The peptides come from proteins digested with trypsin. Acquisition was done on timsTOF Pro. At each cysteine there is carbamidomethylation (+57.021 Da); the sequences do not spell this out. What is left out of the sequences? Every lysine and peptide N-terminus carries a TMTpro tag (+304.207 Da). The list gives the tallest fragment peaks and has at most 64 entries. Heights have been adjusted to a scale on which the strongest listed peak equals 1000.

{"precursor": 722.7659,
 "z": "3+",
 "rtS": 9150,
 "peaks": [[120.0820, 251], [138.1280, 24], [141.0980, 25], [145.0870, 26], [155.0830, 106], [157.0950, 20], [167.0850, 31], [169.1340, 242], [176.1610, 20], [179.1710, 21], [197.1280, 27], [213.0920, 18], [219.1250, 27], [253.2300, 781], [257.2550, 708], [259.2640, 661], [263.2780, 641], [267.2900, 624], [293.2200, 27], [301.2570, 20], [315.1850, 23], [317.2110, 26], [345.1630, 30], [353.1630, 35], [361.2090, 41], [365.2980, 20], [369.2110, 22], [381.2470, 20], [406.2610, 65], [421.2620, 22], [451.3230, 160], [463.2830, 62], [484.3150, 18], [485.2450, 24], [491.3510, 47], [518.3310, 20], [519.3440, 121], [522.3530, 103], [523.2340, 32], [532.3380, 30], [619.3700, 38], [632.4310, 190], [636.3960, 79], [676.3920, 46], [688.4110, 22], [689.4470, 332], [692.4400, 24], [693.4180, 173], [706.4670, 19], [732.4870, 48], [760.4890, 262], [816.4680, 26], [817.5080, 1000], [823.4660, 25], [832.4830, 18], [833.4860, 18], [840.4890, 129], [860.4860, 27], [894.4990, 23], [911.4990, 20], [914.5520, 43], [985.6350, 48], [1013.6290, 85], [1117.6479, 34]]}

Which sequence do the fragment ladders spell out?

The precursor appears at m/z 722.7659 with charge 3+; its neutral mass is 2165.276 Da.

y ions: C-terminus first, starting mass water plus a proton (19.018):
y1 451.3230: +432.3052 = K(+304.21)
y2 522.3530: +71.0300 = A
y3 636.3960: +114.0430 = N
y4 693.4180: +57.0220 = G
y5 840.4890: +147.0710 = F
Last y ion to whole peptide (MH+): 1325.79 = a gap of unknown composition

Take a proton (1.007) as the start and read the b series from the N-terminus:
b1 406.2610: +405.2537 = T with the terminal +304.21
b2 519.3440: +113.0830 = L/I
b3 632.4310: +113.0870 = L/I
b4 689.4470: +57.0160 = G
b5 760.4890: +71.0420 = A
b6 817.5080: +57.0190 = G
b7 914.5520: +97.0440 = P
b8 1013.6290: +99.0770 = V

Across the two ladders, b 1013.6290 to the complement of y 840.4890: 313.17 = a gap of unknown composition

Sequence with mass gaps: TLLGAGPV<313.17>FGNAK. Mass does not tell L from I, so L stands for either.

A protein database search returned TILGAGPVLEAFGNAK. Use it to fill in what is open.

- LEA: calculated 313.164, observed 313.17
The whole peptide comes to 2165.271 Da, against 2165.276 measured.

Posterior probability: 0.99
Peak annotations: 120.0820 -> immonium F; 406.2610 -> b1; 451.3230 -> y1; 491.3510 -> a2; 519.3440 -> b2; 522.3530 -> y2; 619.3700 -> y3-NH3; 632.4310 -> b3; 636.3960 -> y3; 676.3920 -> y4-NH3; 689.4470 -> b4; 693.4180 -> y4; 732.4870 -> a5; 760.4890 -> b5; 817.5080 -> b6; 823.4660 -> y5-NH3; 840.4890 -> y5; 894.4990 -> y6-NH3; 914.5520 -> b7; 985.6350 -> a8; 1013.6290 -> b8